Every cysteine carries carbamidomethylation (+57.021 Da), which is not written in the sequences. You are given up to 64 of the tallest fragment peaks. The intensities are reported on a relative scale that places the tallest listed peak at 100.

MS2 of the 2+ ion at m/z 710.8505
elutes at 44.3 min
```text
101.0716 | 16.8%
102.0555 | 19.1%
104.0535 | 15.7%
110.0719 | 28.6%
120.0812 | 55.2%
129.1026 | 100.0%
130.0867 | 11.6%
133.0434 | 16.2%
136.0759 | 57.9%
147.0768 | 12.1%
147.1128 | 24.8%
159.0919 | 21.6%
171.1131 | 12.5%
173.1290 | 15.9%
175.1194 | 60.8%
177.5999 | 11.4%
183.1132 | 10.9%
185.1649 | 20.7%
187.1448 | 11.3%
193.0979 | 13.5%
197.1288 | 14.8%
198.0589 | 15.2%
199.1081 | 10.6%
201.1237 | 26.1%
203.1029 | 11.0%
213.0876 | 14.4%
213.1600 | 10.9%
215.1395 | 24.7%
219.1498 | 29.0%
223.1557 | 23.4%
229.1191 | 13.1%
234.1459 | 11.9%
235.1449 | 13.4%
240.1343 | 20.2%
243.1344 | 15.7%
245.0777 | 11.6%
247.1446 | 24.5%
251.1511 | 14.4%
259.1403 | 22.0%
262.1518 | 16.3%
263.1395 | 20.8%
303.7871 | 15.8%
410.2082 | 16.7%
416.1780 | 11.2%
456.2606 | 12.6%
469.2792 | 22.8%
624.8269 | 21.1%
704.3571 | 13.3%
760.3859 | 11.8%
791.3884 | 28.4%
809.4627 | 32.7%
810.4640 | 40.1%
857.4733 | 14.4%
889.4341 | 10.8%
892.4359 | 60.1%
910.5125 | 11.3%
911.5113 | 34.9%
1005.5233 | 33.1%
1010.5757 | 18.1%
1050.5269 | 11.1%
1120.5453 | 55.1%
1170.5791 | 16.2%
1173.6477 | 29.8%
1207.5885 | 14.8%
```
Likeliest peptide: (+43.01)-EKDLTSALEESR
Estimated confidence: 0.85
Not ruled out: something else, probability 0.15
Modifications: carbamylation on the N-terminus | Calculated mass: 1419.6842 Da | Error: +1.6 ppm | Bonds covered: 8 of 11 | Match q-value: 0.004 | Protein: Rootletin-like isoform X1 (LOC116290534, A0A6P8HCS5)
Annotated peaks:
175.1194: y1
262.1518: y2
704.3571: y6
791.3884: y7
892.4359: y8
1005.5233: y9
1120.5453: y10
624.8269: y11^2
416.1780: b3
102.0555: immonium E

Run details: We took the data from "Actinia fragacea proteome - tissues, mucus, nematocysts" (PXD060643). Source species: Actinia fragacea. Conditions of this sample: extract: SDT buffer protein extract, trypsin digest. Protease for the digest: trypsin. Which instrument and fragmentation? Q Exactive HF and HCD.